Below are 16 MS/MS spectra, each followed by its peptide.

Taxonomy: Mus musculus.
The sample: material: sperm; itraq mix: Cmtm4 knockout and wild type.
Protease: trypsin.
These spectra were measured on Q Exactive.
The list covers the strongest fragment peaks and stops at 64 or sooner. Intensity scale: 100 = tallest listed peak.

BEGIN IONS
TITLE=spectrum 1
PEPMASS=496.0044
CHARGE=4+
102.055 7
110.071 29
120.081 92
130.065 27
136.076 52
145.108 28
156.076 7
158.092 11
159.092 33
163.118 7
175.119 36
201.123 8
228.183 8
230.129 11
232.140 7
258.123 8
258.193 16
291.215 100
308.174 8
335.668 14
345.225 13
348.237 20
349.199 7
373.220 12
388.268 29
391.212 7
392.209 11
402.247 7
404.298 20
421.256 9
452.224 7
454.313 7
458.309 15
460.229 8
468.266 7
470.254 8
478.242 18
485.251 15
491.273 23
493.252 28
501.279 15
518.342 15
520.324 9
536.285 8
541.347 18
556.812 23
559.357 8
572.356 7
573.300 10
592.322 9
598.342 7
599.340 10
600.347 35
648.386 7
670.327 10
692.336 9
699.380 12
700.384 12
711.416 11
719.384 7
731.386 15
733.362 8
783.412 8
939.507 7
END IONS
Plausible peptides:
1) (itraq4)-TAHSELVGYWTVGFGGR (prob. 90%)
Mass error: -4.6 ppm
Order not fixed by the main ion series: T1-E5, V7-G8, Y9-T11, G13-G15
Peaks accounted for: 102.055 Imm-E, 110.071 Imm-H, 120.081 Imm-F, 136.076 Imm-Y, 145.108 tag ion, 158.092 y(1)-NH3, 159.092 Imm-W, 175.119 y(1), 232.140 y(2), 335.668 b(5)++, 392.209 b(6)++, 470.254 b(8)++, 493.252 y(5), 592.322 y(6), 670.327 b(5), 783.412 b(6), 939.507 b(8)

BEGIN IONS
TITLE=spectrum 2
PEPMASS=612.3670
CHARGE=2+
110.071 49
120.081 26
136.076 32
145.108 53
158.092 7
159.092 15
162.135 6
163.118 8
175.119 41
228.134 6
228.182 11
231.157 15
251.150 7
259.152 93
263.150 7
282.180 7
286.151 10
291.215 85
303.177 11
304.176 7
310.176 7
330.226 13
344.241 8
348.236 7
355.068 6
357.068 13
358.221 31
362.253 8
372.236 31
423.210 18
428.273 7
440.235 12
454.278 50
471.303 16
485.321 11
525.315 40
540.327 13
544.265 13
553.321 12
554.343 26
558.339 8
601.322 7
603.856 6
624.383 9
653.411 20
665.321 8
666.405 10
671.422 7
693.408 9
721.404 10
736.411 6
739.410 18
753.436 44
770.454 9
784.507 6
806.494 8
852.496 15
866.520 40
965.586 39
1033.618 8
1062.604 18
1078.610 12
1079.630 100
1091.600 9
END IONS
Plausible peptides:
1) (itraq4)-NVLSLLHQR (prob. 99%)
Mass error: -6.0 ppm
Order not fixed by the main ion series: none
Peaks accounted for: 110.071 Imm-H, 145.108 tag ion, 158.092 y(1)-NH3, 175.119 y(1), 231.157 a(1), 251.150 int(LH), 259.152 b(1), 286.151 y(2)-NH3, 303.177 y(2), 330.226 a(2), 358.221 b(2), 423.210 y(3)-NH3, 440.235 y(3), 454.278 b(3)-NH3, 471.303 b(3), 525.315 b(8)++, 540.327 b(4)-H2O, 553.321 y(4), 558.339 b(4), 603.856 parent-NH3++, 653.411 b(5)-H2O, 666.405 y(5), 671.422 b(5), 736.411 y(6)-NH3, 753.436 y(6), 784.507 b(6), 866.520 y(7), 965.586 y(8)

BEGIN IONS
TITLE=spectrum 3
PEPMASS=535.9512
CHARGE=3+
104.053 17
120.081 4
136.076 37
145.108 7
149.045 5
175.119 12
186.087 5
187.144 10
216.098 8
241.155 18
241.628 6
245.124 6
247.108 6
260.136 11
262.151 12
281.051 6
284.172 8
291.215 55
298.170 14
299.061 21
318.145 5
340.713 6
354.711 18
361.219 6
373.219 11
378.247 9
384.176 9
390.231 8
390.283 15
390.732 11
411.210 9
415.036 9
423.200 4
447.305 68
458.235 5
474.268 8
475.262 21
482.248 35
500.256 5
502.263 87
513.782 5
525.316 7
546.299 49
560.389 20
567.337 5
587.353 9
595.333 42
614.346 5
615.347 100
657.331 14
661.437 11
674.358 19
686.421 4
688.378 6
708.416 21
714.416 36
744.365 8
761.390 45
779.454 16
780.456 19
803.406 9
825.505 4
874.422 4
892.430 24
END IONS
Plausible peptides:
1) (itraq4)-DIELVMSQANVSR (prob. 99%)
Mass error: +0.2 ppm
Order not fixed by the main ion series: none
Peaks accounted for: 104.053 Imm-M, 145.108 tag ion, 175.119 y(1), 186.087 int(AN), 216.098 int(SQ), 245.124 y(2)-NH3, 260.136 b(1), 262.151 y(2), 361.219 y(3), 373.219 b(2), 458.235 y(4)-NH3, 474.268 a(3), 475.262 y(4), 502.263 b(3), 546.299 y(5), 587.353 a(4), 615.347 b(4), 657.331 y(6)-NH3, 674.358 y(6), 686.421 a(5), 714.416 b(5), 744.365 y(7)-NH3, 761.390 y(7), 874.422 y(8)-H2O, 892.430 y(8)

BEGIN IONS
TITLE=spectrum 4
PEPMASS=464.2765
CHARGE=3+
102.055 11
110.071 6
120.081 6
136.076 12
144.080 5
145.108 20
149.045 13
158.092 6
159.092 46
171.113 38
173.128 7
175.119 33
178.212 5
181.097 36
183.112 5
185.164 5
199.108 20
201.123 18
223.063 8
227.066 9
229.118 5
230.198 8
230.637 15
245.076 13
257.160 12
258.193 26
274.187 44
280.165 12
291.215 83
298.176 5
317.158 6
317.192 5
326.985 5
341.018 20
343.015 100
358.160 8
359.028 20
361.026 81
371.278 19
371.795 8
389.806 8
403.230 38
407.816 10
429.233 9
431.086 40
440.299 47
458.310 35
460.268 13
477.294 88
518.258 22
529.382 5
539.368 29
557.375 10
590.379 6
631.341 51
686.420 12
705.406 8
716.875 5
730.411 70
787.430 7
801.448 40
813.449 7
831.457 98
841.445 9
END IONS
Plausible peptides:
1) (itraq4)-LISVEDLWK(itraq4) (prob. 99%)
Mass error: -2.5 ppm
Order not fixed by the main ion series: none
Peaks accounted for: 102.055 Imm-E, 145.108 tag ion, 159.092 Imm-W, 230.198 a(1), 230.637 y(2)-NH3++, 258.193 b(1), 274.187 y(1)-NH3, 291.215 y(1), 358.160 int(EDL), 371.278 b(2), 429.233 int(ISVE), 440.299 b(3)-H2O, 458.310 b(3), 460.268 y(2)-NH3, 477.294 y(2), 529.382 a(4), 539.368 b(4)-H2O, 557.375 b(4), 590.379 y(3), 686.420 b(5), 705.406 y(4), 801.448 b(6)

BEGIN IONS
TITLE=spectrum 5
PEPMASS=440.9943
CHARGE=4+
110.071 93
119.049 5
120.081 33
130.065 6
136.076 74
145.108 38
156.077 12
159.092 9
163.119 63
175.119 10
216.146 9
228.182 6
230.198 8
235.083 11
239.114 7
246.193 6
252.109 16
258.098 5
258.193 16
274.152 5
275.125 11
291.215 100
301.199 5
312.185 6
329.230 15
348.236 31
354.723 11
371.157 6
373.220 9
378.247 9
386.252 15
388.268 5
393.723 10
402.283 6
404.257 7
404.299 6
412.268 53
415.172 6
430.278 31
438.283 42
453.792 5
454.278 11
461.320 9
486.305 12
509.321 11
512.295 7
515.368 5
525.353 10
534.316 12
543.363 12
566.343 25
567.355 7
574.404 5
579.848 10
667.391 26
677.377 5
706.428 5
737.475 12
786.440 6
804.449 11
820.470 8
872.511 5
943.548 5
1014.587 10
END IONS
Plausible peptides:
1) (itraq4)-LATLYNHHTGAFK(itraq4) (prob. 90%)
Mass error: -7.5 ppm
Order not fixed by the main ion series: none
Peaks accounted for: 110.071 Imm-H, 120.081 Imm-F, 136.076 Imm-Y, 145.108 tag ion, 230.198 a(1), 239.114 int(HT), 252.109 int(NH), 258.193 b(1), 275.125 int(HH), 291.215 y(1), 329.230 b(2), 393.723 y(6)-H2O++, 402.283 a(3), 412.268 b(3)-H2O, 415.172 int(YNH), 430.278 b(3), 438.283 y(2), 509.321 y(3), 515.368 a(4), 525.353 b(4)-H2O, 543.363 b(4), 566.343 y(4), 667.391 y(5), 706.428 b(5), 786.440 y(6)-H2O, 804.449 y(6), 820.470 b(6)

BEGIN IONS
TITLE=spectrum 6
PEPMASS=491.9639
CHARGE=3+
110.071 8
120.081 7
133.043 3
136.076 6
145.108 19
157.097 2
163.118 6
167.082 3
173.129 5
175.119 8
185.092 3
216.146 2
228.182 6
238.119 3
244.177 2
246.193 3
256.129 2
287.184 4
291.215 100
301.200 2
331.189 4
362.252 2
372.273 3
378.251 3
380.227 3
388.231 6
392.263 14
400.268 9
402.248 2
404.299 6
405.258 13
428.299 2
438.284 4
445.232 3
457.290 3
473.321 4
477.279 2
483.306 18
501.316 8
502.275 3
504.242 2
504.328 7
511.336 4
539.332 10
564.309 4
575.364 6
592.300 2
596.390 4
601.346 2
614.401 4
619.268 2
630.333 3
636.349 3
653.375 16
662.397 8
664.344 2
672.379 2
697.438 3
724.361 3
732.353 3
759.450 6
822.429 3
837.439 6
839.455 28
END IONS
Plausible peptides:
1) (itraq4)-AALTLTPSAVNK(itraq4) (prob. 90%)
Mass error: -7.3 ppm
Order not fixed by the main ion series: none
Peaks accounted for: 145.108 tag ion, 157.097 int(PS-CO), 167.082 int(PS-H2O), 185.092 int(PS), 216.146 b(1), 238.119 int(PSA-H2O), 256.129 int(PSA), 287.184 b(2), 291.215 y(1), 372.273 a(3), 380.227 y(6)++, 388.231 y(2)-NH3, 400.268 b(3), 405.258 y(2), 473.321 a(4), 483.306 b(4)-H2O, 501.316 b(4), 504.328 y(3), 575.364 y(4), 596.390 b(5)-H2O, 614.401 b(5), 662.397 y(5), 697.438 b(6)-H2O, 759.450 y(6)

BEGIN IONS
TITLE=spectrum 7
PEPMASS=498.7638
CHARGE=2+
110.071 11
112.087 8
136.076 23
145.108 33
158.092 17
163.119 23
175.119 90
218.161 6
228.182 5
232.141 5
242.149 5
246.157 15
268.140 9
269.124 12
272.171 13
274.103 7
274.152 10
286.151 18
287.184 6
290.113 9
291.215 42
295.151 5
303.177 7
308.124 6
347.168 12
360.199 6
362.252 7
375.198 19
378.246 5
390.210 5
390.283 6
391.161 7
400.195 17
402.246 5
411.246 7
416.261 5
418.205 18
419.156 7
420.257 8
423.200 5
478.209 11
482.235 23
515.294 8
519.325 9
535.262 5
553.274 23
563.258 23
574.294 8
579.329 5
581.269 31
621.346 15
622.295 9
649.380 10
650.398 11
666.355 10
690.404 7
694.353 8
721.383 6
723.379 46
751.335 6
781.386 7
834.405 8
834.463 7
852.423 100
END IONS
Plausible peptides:
1) (itraq4)-EGSYIQR (prob. 99%)
Mass error: -2.8 ppm
Order not fixed by the main ion series: none
Peaks accounted for: 112.087 Imm-R-NH3, 136.076 Imm-Y, 145.108 tag ion, 158.092 y(1)-NH3, 175.119 y(1), 246.157 a(1), 274.152 b(1), 286.151 y(2)-NH3, 290.113 int(GSY-H2O), 303.177 y(2), 308.124 int(GSY), 390.210 a(3), 400.195 b(3)-H2O, 416.261 y(3), 418.205 b(3), 553.274 a(4), 563.258 b(4)-H2O, 579.329 y(4), 581.269 b(4), 666.355 y(5), 694.353 b(5), 723.379 y(6)

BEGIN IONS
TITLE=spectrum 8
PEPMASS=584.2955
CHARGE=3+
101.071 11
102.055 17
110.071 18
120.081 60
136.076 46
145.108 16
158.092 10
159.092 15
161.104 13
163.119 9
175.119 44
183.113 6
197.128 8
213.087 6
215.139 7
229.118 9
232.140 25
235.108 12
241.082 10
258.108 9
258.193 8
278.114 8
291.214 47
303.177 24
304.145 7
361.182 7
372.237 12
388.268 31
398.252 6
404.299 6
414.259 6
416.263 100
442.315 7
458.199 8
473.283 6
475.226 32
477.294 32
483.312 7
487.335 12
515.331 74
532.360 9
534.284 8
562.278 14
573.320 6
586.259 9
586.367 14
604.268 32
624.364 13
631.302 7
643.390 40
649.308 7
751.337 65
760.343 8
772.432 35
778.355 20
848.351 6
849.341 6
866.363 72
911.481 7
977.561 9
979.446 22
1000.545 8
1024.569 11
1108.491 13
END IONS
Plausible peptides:
1) (itraq4)-GTLVQELDFENEGR (prob. 99%)
Mass error: -0.5 ppm
Order not fixed by the main ion series: G1-T2
Peaks accounted for: 101.071 Imm-Q, 102.055 Imm-E, 120.081 Imm-F, 145.108 tag ion, 158.092 y(1)-NH3, 175.119 y(1), 197.128 int(TL-H2O), 215.139 int(TL), 229.118 int(LD), 232.140 y(2), 258.108 int(QE), 303.177 b(2), 361.182 y(3), 388.268 a(3), 398.252 b(3)-H2O, 416.263 b(3), 458.199 y(4)-NH3, 475.226 y(4), 487.335 a(4), 515.331 b(4), 586.259 y(5)-H2O, 604.268 y(5), 643.390 b(5), 751.337 y(6), 772.432 b(6), 848.351 y(7)-H2O, 849.341 y(7)-NH3, 866.363 y(7), 979.446 y(8), 1000.545 b(8), 1108.491 y(9)

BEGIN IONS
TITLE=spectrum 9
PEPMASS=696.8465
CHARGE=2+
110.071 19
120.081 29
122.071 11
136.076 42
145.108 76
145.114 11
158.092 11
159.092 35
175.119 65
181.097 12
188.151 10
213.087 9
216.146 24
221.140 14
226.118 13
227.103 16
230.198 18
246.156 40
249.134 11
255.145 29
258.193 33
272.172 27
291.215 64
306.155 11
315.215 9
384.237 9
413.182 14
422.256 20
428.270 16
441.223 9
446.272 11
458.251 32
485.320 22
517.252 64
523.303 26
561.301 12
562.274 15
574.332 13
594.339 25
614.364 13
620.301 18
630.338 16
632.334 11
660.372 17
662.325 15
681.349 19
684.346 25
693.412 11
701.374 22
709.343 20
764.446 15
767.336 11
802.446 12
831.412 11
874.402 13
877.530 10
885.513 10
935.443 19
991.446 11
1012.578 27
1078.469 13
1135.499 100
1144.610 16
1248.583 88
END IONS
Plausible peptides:
1) (itraq4)-IGSC(cam)FPEWPR (prob. 99%)
Mass error: +0.5 ppm
Order not fixed by the main ion series: P6-E7
Peaks accounted for: 120.081 Imm-F, 145.108 tag ion, 158.092 y(1)-NH3, 159.092 Imm-W, 175.119 y(1), 230.198 a(1), 255.145 y(2)-NH3, 258.193 b(1), 272.172 y(2), 315.215 b(2), 384.237 b(3)-H2O, 413.182 int(PEW), 441.223 y(3)-NH3, 458.251 y(3), 562.274 b(4), 681.349 a(5), 684.346 y(5), 709.343 b(5), 831.412 y(6), 935.443 b(7), 991.446 y(7), 1078.469 y(8), 1135.499 y(9)

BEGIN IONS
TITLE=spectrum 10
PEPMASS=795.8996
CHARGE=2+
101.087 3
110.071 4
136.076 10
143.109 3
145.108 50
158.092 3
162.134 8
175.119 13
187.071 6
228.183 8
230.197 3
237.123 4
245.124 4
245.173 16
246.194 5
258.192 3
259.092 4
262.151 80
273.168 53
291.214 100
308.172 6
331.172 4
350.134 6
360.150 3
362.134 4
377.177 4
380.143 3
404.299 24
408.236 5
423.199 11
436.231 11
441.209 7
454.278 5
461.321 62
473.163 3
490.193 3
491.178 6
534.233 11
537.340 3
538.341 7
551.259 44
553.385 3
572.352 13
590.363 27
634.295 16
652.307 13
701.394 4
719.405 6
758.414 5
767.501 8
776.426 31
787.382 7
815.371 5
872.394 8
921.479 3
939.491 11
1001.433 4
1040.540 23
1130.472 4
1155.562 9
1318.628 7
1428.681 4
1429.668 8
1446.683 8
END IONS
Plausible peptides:
1) (itraq4)-QYDTYGEEGLK(itraq4) (prob. 99%)
Mass error: +1.9 ppm
Order not fixed by the main ion series: none
Peaks accounted for: 136.076 Imm-Y, 145.108 tag ion, 187.071 int(GE), 245.173 a(1), 259.092 int(EE), 273.168 b(1), 291.214 y(1), 350.134 int(YGE), 362.134 int(YDT-H2O), 380.143 int(YDT), 404.299 y(2), 408.236 a(2), 436.231 b(2), 461.321 y(3), 534.233 b(3)-NH3, 551.259 b(3), 572.352 y(4)-H2O, 590.363 y(4), 634.295 b(4)-H2O, 652.307 b(4), 701.394 y(5)-H2O, 719.405 y(5), 758.414 y(6)-H2O, 776.426 y(6), 787.382 parent-NH3++, 815.371 b(5), 872.394 b(6), 921.479 y(7)-H2O, 939.491 y(7), 1001.433 b(7), 1040.540 y(8), 1130.472 b(8), 1155.562 y(9), 1318.628 y(10)

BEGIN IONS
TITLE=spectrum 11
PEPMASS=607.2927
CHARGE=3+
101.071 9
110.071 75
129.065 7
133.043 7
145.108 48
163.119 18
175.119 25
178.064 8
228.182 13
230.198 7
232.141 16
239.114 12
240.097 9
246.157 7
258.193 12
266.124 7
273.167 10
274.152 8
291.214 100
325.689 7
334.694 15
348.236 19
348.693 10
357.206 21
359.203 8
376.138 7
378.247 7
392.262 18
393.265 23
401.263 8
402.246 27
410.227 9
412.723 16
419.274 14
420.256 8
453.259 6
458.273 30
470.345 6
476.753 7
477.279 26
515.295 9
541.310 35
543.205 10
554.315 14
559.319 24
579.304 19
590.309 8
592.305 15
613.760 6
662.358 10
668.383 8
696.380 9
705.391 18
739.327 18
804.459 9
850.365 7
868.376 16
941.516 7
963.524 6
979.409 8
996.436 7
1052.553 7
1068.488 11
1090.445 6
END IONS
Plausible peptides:
1) (itraq4)-LAETHQQEC(cam)C(cam)QK(itraq4) (prob. 99%)
Mass error: -1.8 ppm
Order not fixed by the main ion series: A2-E3, E8-C9
Peaks accounted for: 101.071 Imm-Q, 110.071 Imm-H, 133.043 Imm-C(cam), 145.108 tag ion, 230.198 a(1), 239.114 int(TH), 258.193 b(1), 266.124 int(HQ), 291.214 y(1), 348.693 b(5)++, 401.263 y(2)-H2O, 402.246 y(2)-NH3, 412.723 b(6)++, 419.274 y(2), 458.273 b(3), 476.753 b(7)++, 541.310 b(4)-H2O, 559.319 b(4), 579.304 y(3), 668.383 a(5), 696.380 b(5), 850.365 y(5)-H2O, 868.376 y(5), 979.409 y(6)-NH3, 996.436 y(6)

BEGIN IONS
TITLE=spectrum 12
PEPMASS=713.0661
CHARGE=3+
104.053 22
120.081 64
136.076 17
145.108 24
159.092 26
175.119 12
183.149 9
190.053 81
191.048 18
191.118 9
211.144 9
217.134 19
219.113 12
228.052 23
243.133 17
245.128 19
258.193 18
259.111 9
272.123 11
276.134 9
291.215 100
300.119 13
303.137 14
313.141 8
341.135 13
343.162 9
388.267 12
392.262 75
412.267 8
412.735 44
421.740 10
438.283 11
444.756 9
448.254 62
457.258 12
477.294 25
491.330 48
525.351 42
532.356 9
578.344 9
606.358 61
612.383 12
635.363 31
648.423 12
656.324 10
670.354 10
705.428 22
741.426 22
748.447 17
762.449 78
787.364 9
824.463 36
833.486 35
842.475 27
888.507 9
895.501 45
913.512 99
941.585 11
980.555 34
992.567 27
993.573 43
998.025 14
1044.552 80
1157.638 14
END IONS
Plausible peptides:
1) (itraq4)-LPGISETAMIFAGVDVTK(itraq4) (prob. 99%)
Mass error: +1.0 ppm
Order not fixed by the main ion series: P2-G3
Peaks accounted for: 104.053 Imm-M, 120.081 Imm-F, 145.108 tag ion, 191.118 int(FA-CO), 219.113 int(FA), 258.193 b(1), 272.123 int(GVD), 276.134 int(FAG), 291.215 y(1), 343.162 int(AGVD), 392.262 y(2), 412.267 b(3), 491.330 y(3), 525.351 b(4), 606.358 y(4), 612.383 b(5), 705.428 y(5), 741.426 b(6), 762.449 y(6), 824.463 b(7)-H2O, 833.486 y(7), 842.475 b(7), 895.501 b(8)-H2O, 913.512 b(8), 980.555 y(8), 1044.552 b(9), 1157.638 b(10)

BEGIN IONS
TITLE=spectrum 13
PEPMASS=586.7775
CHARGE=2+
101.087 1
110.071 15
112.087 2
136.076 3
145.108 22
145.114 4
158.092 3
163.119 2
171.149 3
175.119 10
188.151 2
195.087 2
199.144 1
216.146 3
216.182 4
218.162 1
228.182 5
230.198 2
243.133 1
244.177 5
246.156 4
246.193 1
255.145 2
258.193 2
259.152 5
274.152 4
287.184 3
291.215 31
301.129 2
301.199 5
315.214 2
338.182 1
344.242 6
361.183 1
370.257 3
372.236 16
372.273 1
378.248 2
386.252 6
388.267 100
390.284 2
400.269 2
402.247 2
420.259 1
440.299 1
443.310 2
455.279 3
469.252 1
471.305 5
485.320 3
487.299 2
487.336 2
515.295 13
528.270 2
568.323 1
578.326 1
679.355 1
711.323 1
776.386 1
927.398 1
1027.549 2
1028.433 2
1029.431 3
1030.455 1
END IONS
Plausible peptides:
1) (itraq4)-TSEVNC(cam)YR (prob. 90%)
Mass error: -0.8 ppm
Order not fixed by the main ion series: S2-E3, V4-C6
Peaks accounted for: 112.087 Imm-R-NH3, 136.076 Imm-Y, 145.108 tag ion, 158.092 y(1)-NH3, 175.119 y(1), 218.162 a(1), 246.156 b(1), 338.182 y(2), 711.323 y(5), 927.398 y(7)

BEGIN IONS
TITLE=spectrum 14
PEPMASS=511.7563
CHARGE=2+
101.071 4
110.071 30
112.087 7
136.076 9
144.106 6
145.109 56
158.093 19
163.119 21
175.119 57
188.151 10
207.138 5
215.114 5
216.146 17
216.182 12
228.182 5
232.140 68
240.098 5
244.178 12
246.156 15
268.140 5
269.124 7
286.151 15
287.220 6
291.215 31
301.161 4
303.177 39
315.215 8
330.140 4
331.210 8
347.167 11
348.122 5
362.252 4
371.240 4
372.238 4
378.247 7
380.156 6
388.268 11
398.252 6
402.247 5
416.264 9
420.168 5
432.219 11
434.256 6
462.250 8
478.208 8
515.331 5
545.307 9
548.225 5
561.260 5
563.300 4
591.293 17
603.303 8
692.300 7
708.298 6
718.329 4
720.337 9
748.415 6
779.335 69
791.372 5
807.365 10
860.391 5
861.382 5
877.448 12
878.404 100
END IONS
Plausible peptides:
1) (itraq4)-VSMEEQR (prob. 99%)
Mass error: -0.4 ppm
Order not fixed by the main ion series: none
Peaks accounted for: 101.071 Imm-Q, 112.087 Imm-R-NH3, 145.109 tag ion, 158.093 y(1)-NH3, 175.119 y(1), 216.182 a(1), 244.178 b(1), 286.151 y(2)-NH3, 303.177 y(2), 331.210 b(2), 348.122 int(SME), 432.219 y(3), 434.256 a(3), 462.250 b(3), 561.260 y(4), 563.300 a(4), 591.293 b(4), 692.300 y(5), 720.337 b(5), 779.335 y(6)

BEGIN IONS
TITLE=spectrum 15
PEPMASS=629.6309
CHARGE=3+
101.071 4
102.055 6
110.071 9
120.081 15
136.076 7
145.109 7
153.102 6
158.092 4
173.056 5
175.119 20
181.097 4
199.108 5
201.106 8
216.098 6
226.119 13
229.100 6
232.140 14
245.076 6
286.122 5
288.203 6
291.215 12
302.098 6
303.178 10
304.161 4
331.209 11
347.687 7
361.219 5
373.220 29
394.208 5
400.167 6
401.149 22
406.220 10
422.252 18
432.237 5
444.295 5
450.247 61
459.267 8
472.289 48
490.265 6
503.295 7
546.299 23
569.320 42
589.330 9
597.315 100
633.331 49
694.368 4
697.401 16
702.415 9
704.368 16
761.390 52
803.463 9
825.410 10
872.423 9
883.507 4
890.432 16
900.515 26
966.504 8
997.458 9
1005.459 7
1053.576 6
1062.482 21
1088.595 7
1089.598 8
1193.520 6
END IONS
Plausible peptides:
1) (itraq4)-GTFFPMGDEGASSQVGR (prob. 99%)
Mass error: -2.2 ppm
Order not fixed by the main ion series: G1-T2
Peaks accounted for: 101.071 Imm-Q, 102.055 Imm-E, 120.081 Imm-F, 145.109 tag ion, 158.092 y(1)-NH3, 173.056 int(GD), 175.119 y(1), 201.106 int(PM-CO), 216.098 int(SQ), 229.100 int(PM), 232.140 y(2), 245.076 int(DE), 286.122 int(PMG), 302.098 int(GDE), 303.178 b(2), 331.209 y(3), 401.149 int(PMGD), 422.252 a(3), 432.237 b(3)-H2O, 450.247 b(3), 459.267 y(4), 546.299 y(5), 569.320 a(4), 597.315 b(4), 633.331 y(6), 694.368 b(5), 704.368 y(7), 761.390 y(8), 825.410 b(6), 872.423 y(9)-H2O, 890.432 y(9), 997.458 b(8), 1005.459 y(10), 1062.482 y(11), 1193.520 y(12)

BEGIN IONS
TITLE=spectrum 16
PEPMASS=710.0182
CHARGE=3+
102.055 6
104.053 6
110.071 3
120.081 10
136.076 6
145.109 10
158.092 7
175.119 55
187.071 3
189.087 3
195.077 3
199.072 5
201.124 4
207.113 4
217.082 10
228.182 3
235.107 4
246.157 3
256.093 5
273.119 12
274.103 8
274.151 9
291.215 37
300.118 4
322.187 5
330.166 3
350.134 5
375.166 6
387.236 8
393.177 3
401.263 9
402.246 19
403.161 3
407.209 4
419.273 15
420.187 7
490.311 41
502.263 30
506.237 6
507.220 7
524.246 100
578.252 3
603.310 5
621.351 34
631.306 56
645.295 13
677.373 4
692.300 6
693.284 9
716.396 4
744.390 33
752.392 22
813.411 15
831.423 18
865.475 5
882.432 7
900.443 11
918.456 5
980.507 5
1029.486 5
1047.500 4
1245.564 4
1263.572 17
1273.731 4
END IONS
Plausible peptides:
1) (itraq4)-EIDELSSETDLMMAQK(itraq4) (prob. 99%)
Mass error: +0.4 ppm
Order not fixed by the main ion series: none
Peaks accounted for: 102.055 Imm-E, 104.053 Imm-M, 145.109 tag ion, 189.087 int(SE-CO), 199.072 int(SE-H2O), 201.124 int(LS), 217.082 int(SE), 246.157 a(1), 274.151 b(1), 291.215 y(1), 330.166 int(ELS), 387.236 b(2), 401.263 y(2)-H2O, 402.246 y(2)-NH3, 419.273 y(2), 490.311 y(3), 502.263 b(3), 603.310 a(4), 621.351 y(4), 631.306 b(4), 716.396 a(5), 744.390 b(5), 752.392 y(5), 813.411 b(6)-H2O, 831.423 b(6), 865.475 y(6), 900.443 b(7)-H2O, 918.456 b(7), 980.507 y(7), 1029.486 b(8)-H2O, 1047.500 b(8), 1245.564 b(10)-H2O, 1263.572 b(10)